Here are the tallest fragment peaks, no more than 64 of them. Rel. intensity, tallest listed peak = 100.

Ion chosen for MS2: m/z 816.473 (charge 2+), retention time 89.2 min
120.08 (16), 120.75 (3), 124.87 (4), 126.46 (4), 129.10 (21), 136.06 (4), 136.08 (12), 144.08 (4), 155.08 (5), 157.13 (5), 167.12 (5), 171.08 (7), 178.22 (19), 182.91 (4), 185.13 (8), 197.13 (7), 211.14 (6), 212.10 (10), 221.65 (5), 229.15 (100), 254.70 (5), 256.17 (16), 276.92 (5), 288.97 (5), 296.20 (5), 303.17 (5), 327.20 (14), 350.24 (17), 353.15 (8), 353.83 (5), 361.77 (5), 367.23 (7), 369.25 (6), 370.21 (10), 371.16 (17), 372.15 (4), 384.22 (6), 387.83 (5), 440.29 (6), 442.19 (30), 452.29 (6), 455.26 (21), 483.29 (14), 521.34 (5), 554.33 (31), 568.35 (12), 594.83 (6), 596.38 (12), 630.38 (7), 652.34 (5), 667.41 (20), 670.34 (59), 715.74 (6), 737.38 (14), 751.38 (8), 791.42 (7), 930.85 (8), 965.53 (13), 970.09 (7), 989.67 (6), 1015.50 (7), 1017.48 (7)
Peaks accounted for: 229.15 = y(2)+, 670.34 = y(7)+, 965.53 = y(10)+, 185.13 = b(2)+, 256.17 = b(3)+, 369.25 = b(4)+, 440.29 = b(5)+, 568.35 = b(7)+, 667.41 = b(8)+, 211.14 = y(2)-H2O+, 652.34 = y(7)-H2O+, 167.12 = b(2)-H2O+, 157.13 = a(2)+, 296.20 = internal-VPV, 327.20 = internal-AIAA, 371.16 = internal-PGTD, 442.19 = internal-PGTDA
Interpretation: AIAIAAGVPVVPGTDAPI [0.90]
Formula: C75H126N18O22
Theoretical neutral mass: 1630.9294 Da
Bond coverage: 8 of 17
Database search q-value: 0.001
From protein: Pyruvate carboxylase, mitochondrial (PC, P11498)
Measured neutral mass: 1630.931 Da

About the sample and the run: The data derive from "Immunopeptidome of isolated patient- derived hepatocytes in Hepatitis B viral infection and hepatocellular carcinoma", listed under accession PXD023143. The sample under study is from Homo sapiens. Sample details: extract: HLA-I bound peptides (immunoprecipitation). Protease treatment was omitted before the peptides were measured. Peptides were fragmented with HCD and the spectra were recorded on Orbitrap Fusion Lumos.